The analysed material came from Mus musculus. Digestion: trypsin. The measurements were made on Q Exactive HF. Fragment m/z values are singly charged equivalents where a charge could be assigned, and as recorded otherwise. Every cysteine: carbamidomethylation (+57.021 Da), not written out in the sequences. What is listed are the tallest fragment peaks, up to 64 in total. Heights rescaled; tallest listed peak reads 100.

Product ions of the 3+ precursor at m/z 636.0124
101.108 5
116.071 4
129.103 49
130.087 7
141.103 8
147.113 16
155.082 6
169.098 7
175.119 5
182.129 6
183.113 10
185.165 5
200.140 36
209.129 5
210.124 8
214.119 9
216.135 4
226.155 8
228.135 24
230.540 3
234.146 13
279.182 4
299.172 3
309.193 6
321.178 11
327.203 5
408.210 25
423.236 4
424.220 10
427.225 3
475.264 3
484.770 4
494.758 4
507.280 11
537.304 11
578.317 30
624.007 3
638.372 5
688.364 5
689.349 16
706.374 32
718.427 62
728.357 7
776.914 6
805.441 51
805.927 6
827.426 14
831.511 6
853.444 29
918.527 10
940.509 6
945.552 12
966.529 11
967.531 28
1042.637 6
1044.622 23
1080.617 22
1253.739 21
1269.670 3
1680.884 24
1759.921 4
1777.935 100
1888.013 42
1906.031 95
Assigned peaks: none
Best match: none found
Neutral mass: 1905.015 Da